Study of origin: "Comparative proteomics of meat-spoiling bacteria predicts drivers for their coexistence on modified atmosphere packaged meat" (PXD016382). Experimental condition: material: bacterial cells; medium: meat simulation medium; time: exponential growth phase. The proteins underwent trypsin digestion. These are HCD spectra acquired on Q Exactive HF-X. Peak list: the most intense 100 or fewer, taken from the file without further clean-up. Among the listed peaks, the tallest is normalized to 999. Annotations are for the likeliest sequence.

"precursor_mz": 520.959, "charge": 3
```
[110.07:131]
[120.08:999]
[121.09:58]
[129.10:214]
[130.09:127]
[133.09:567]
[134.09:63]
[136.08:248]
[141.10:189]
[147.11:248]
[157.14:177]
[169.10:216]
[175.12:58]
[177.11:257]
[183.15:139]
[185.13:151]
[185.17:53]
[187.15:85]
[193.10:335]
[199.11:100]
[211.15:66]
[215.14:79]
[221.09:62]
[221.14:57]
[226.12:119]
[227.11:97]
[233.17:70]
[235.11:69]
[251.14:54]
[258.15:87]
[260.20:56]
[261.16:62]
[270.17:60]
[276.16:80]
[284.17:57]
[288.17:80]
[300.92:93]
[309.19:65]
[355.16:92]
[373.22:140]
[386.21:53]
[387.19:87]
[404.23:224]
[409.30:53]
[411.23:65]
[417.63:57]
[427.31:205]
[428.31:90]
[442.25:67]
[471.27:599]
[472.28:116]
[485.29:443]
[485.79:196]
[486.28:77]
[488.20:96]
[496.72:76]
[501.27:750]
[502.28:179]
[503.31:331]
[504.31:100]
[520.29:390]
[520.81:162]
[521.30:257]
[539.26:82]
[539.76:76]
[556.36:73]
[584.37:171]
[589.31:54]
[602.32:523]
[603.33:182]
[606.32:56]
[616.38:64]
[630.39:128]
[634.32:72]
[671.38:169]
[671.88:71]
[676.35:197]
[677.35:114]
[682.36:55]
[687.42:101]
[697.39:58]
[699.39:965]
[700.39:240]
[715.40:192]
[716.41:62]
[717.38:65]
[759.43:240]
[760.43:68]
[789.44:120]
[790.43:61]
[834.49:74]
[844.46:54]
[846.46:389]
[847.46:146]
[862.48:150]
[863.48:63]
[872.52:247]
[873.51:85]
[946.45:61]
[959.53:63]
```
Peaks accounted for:
147.11 y1
276.16 y2
501.27 y4
251.14 y4²⁺
602.32 y5
715.40 y6
862.48 y7
471.27 b4
699.39 b6
846.46 b7
129.10 y1-H2O
130.09 y1-NH3
258.15 y2-H2O
386.21 y3-H2O
387.19 y3-NH3
697.39 y6-H2O
844.46 y7-H2O
682.36 b6-NH3
355.16 PQE internal
120.08 imm. F
121.09 imm. F M+1
472.28 b4 M+1
502.28 y4 M+1
603.33 y5 M+1
700.39 b6 M+1
716.41 y6 M+1
847.46 b7 M+1
863.48 y7 M+1
Peptide call: RLSNLDFLTPQEK
Reliability: confident, 99%
Elemental formula: C69H113N19O22
Calculated monoisotopic mass: 1559.8308 Da
Explained intensity: 42%
Protein: CRISPR-associated endonuclease Cas9 (cas9, A0A9Q3SXR2)
Protein positions: 652-664